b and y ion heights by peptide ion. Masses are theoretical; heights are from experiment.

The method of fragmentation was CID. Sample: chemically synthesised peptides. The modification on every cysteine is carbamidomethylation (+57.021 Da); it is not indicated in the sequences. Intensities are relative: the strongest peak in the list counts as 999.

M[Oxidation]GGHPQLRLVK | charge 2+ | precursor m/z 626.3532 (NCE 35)
205.064 48 b2+
246.181 53 y2+
262.086 18 b3+
312.632 39 b6++
359.265 64 y3+
369.174 3 b7++
399.145 381 b4+
427.285 41 y7++
447.224 92 b8++
495.814 60 y8++
496.197 58 b5+
503.766 700 b9++
515.366 118 y4+
524.325 175 y9++
553.300 999 b10++
628.450 3 y5+
737.340 75 b7+
756.509 58 y6+
853.562 738 y7+
893.441 64 b8+
1006.525 137 b9+
1047.642 80 y9+
1104.664 105 y10+
1105.594 141 b10+

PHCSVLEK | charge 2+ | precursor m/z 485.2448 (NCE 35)
147.113 41 y1+
235.119 488 b2+
276.155 42 y2+
288.174 28 y5++
368.189 31 y6++
389.239 56 y3+
395.150 45 b3+
412.192 25 b7++
436.718 999 y7++
482.182 1 b4+
488.308 12 y4+
575.340 111 y5+
581.250 50 b5+
694.334 85 b6+
735.371 758 y6+
823.377 142 b7+
872.429 70 y7+

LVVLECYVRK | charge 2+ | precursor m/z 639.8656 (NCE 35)
213.160 158 b2+
303.214 74 y2+
312.228 133 b3+
363.192 13 y5++
402.282 35 y3+
425.312 31 b4+
427.713 38 y6++
484.255 215 y7++
533.789 999 y8++
554.355 52 b5+
565.346 100 y4+
566.813 49 b9++
583.324 105 y9++
714.385 12 b6+
725.376 322 y5+
854.419 450 y6+
877.449 27 b7+
967.503 368 y7+
976.517 22 b8+
1066.571 289 y8+
1132.618 70 b9+
1165.640 7 y9+

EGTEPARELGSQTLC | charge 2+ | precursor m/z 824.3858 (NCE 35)
288.119 10 b3+
292.133 160 y2+
371.180 7 b7++
393.180 160 y3+
417.162 69 b4+
514.214 5 b5+
521.239 155 y4+
532.264 1 y9++
564.270 10 b11++
567.782 42 y10++
585.251 23 b6+
608.271 184 y5+
616.309 198 y11++
628.299 49 b12++
665.292 362 y6+
678.823 461 b13++
680.830 45 y12++
731.354 30 y13++
735.365 999 b14++
741.353 76 b7+
759.865 47 y14++
778.376 172 y7+
870.395 155 b8+
907.419 61 y8+
983.479 775 b9+
1040.501 292 b10+
1063.520 104 y9+
1127.533 273 b11+
1134.557 10 y10+
1231.610 453 y11+
1255.591 456 b12+
1356.639 253 b13+
1360.653 19 y12+
1469.723 212 b14+

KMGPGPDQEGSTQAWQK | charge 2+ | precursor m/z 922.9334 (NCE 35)
260.143 5 b2+
275.171 47 y2+
317.164 27 b3+
406.192 36 b8++
414.217 7 b4+
453.227 45 y8++
461.251 293 y3+
471.238 51 b5+
499.224 9 b10++
532.288 246 y4+
568.291 17 b6+
581.778 10 y10++
593.264 6 b12++
639.291 29 y11++
657.293 38 b13++
660.346 79 y5+
683.318 849 b7+
687.818 130 y12++
692.812 122 b14++
716.329 62 y13++
761.394 128 y6+
764.855 976 y14++
785.851 152 b15++
793.366 999 y15++
811.377 111 b8+
848.426 120 y7+
849.881 252 b16++
858.886 842 y16++
905.448 792 y8+
940.419 236 b9+
997.441 99 b10+
1034.490 207 y9+
1084.473 109 b11+
1162.549 588 y10+
1185.521 147 b12+
1277.576 50 y11+
1313.579 284 b13+
1374.628 170 y12+
1384.616 539 b14+
1431.650 84 y13+
1528.703 108 y14+
1570.695 447 b15+
1585.724 81 y15+
1698.754 63 b16+
1716.765 39 y16+

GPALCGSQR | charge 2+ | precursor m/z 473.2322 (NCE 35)
155.081 171 b2+
175.119 220 y1+
224.119 56 y4++
226.119 223 b3+
303.178 205 y2+
304.134 75 y5++
339.203 307 b4+
360.677 123 y6++
390.210 218 y3+
396.195 147 y7++
444.721 262 y8++
447.231 642 y4+
499.233 248 b5+
556.255 153 b6+
607.262 999 y5+
643.287 126 b7+
720.346 445 y6+
771.345 93 b8+
791.383 197 y7+
888.436 2 y8+

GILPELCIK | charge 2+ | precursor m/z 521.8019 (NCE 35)
147.113 4 y1+
171.113 62 b2+
260.197 30 y2+
267.159 14 y4++
284.197 321 b3+
380.207 399 y6++
381.250 145 b4+
420.228 104 y3+
436.749 340 y7++
493.291 808 y8++
510.292 213 b5+
533.312 77 y4+
623.376 107 b6+
662.354 61 y5+
759.407 999 y6+
783.407 78 b7+
872.491 79 y7+
896.491 112 b8+

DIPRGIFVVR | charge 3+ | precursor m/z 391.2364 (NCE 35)
175.119 32 y1+
187.132 5 y3++
229.118 172 b2+
241.640 2 b4++
260.666 37 y4++
270.150 2 b5++
274.187 19 y2+
317.208 4 y5++
326.692 48 b6++
373.256 78 y3+
400.227 10 b7++
449.761 15 b8++
472.295 999 y8++
482.272 4 b4+
499.295 4 b9++
520.324 39 y4+
539.294 1 b5+
652.378 9 b6+
799.446 1 b7+

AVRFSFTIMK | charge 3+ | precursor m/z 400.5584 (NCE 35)
147.113 68 y1+
164.111 20 b3++
171.113 119 b2+
196.122 27 y3++
237.645 45 b4++
246.646 169 y4++
278.153 185 y2+
281.161 193 b5++
320.180 177 y5++
327.214 67 b3+
354.695 435 b6++
363.696 20 y6++
391.237 714 y3+
405.219 4 b7++
437.231 17 y7++
461.761 35 b8++
474.282 106 b4+
492.285 818 y4+
515.281 999 y8++
527.281 62 b9++
561.314 246 b5+
564.815 133 y9++
639.353 176 y5+
708.383 170 b6+
726.385 17 y6+
809.430 35 b7+
873.454 2 y7+
922.515 20 b8+

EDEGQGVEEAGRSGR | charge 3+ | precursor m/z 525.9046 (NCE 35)
175.119 1 y1+
232.140 1 y2+
238.140 2 y4++
245.077 5 b2+
266.651 17 y5++
302.170 22 y6++
319.172 5 y3+
366.691 53 y7++
374.119 3 b3+
431.212 461 y8++
480.746 49 y9++
509.257 999 y10++
532.295 1 y5+
559.199 4 b5+
573.286 44 y11++
601.797 110 y12++
616.221 2 b6+
672.787 1 b13++
701.297 1 b14++
715.289 3 b7+
723.832 5 y14++
732.375 1 y7+
844.332 1 b8+
861.417 1 y8+
960.486 1 y9+
973.375 1 b9+
1044.412 1 b10+

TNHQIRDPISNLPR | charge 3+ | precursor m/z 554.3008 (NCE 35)
175.119 21 y1+
177.082 4 b3++
193.132 6 y3++
216.098 287 b2+
241.111 6 b4++
250.153 8 y4++
272.172 53 y2+
350.211 9 y6++
353.157 110 b3+
375.704 45 b6++
385.256 48 y3+
398.737 80 y7++
433.217 721 b7++
456.251 41 y8++
481.215 165 b4+
481.744 165 b8++
499.299 86 y4+
534.301 397 y9++
538.286 325 b9++
581.802 53 b10++
586.331 312 y5+
590.844 403 y10++
594.299 69 b5+
654.873 700 y11++
695.365 79 b12++
699.415 35 y6+
723.402 999 y12++
743.892 56 b13++
750.401 41 b6+
780.424 167 y13++
796.468 527 y7+
865.427 91 b7+
911.495 30 y8+
962.480 21 b8+
1075.564 7 b9+
1162.596 2 b10+

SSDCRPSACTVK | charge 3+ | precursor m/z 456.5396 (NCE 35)
147.113 54 y1+
175.071 108 b2+
246.181 3 y2+
254.133 7 y4++
289.652 2 y5++
290.098 26 b3+
303.619 25 b5++
333.168 1 y6++
347.229 3 y3+
352.145 8 b6++
381.694 38 y7++
395.661 10 b7++
431.180 45 b8++
450.129 21 b4+
459.745 4 y8++
507.260 15 y4+
511.195 4 b9++
539.760 561 y9++
561.719 13 b10++
578.297 12 y5+
597.274 999 y10++
606.230 12 b5+
611.253 16 b11++
640.790 175 y11++
665.329 8 y6+
703.283 1 b6+
762.381 31 y7+
790.315 1 b7+
861.352 1 b8+
918.483 1 y8+
1122.430 1 b10+